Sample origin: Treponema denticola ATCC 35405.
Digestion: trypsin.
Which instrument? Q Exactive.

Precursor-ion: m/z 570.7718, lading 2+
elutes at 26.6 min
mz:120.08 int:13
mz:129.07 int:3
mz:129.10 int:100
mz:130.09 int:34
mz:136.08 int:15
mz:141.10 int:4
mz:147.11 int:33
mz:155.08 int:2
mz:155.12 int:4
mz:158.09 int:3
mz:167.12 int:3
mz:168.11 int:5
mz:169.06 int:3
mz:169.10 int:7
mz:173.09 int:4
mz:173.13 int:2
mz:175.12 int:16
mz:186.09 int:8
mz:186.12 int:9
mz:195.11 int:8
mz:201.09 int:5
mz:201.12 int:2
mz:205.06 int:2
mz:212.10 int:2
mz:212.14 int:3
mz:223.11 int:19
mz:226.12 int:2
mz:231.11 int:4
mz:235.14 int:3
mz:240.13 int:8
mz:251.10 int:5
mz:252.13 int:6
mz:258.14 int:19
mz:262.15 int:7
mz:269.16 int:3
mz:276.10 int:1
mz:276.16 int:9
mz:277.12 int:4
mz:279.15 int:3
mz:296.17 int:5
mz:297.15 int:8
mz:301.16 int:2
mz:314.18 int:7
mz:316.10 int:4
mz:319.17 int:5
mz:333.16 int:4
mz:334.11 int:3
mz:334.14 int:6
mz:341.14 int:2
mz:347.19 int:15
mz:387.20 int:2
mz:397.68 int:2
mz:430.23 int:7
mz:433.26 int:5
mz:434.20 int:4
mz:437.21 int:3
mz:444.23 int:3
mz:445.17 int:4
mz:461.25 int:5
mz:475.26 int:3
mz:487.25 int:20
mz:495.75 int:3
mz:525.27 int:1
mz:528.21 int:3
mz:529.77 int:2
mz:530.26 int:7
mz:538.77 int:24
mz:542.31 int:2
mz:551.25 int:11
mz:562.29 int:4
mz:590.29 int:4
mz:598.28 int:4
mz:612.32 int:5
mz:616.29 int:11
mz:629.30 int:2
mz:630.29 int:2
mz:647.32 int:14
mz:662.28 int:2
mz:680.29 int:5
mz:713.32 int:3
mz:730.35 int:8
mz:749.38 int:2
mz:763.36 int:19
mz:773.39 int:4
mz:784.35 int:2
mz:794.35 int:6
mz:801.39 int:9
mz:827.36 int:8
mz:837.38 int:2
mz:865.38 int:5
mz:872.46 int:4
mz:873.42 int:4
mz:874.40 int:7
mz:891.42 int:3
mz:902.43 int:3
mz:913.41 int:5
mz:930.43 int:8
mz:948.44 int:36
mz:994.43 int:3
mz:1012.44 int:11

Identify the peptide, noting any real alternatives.
KGQFEGM[Oxidation]AEK, 0.99

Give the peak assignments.
imm(F) = 120.08 | y1-H2O = 129.10 | y1-NH3 = 130.09 | y1 = 147.11 | b2-H2O = 168.11 | b2-NH3 = 169.10 | b2 = 186.12 | y2-H2O = 258.14 | internal-GM[Oxidation]A = 276.10 | y2 = 276.16 | b3-H2O = 296.17 | b3-NH3 = 297.15 | b3 = 314.18 | internal-EGM[Oxidation]-H2O = 316.10 | internal-GQF = 333.16 | internal-EGM[Oxidation] = 334.11 | internal-FEG = 334.14 | y3 = 347.19 | b7²⁺ = 397.68 | y4-CH4SO = 430.23 | a4 = 433.26 | b4-NH3 = 444.23 | b4 = 461.25 | y5-CH4SO = 487.25 | precursor-CH4SO²⁺ = 538.77 | y5 = 551.25 | b5 = 590.29 | y6-CH4SO = 616.29 | b6-H2O = 629.30 | b6-NH3 = 630.29 | b6 = 647.32 | y6-H2O = 662.28 | y6 = 680.29 | b7-CH4SO = 730.35 | y7-CH4SO = 763.36 | b7 = 794.35 | b8-CH4SO = 801.39 | y7 = 827.36 | b8 = 865.38 | y8-CH4SO = 891.42 | b9-CH4SO = 930.43 | y9-CH4SO = 948.44 | b9 = 994.43 | y9 = 1012.44

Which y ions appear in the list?
y1, y2, y3, y5, y6, y7 and y9.

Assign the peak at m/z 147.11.
The m/z 147.11 peak is y1, meaning the last residue (K), charge 1+.

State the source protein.
glutamate formimidoyltransferase (TDE_0296, Q73QZ7), residues 144 to 153.